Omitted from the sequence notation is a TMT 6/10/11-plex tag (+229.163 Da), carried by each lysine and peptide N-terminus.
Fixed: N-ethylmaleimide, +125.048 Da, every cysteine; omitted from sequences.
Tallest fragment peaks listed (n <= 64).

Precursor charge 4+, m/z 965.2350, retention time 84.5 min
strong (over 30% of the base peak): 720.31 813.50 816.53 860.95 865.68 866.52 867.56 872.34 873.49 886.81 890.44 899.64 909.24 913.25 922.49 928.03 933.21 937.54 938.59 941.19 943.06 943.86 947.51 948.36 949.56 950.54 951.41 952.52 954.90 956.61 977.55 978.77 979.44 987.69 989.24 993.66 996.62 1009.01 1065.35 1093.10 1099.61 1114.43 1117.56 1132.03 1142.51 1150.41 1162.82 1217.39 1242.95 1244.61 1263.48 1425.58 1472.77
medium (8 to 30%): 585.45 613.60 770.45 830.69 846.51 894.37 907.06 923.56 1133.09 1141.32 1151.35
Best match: MGMTGTTSPFGQPFSQTGGQQMGATGVNPQLASK (uncertain)
Measured neutral mass: 3856.911 Da
Peak identities:
y6 872.34
y9 1142.51
y18(2+) 987.69
y22(2+) 1217.39
b7 909.24
b12 1425.58
b17(2+) 993.66
b20(2+) 1114.43
y6 isotope 873.49

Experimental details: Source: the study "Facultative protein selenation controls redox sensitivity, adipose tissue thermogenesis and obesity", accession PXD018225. The sample was prepared from Mus musculus. The enzyme used for digestion was trypsin. Setup: LTQ Orbitrap Velos, CID. Fragment m/z values are accurate only to about 0.5.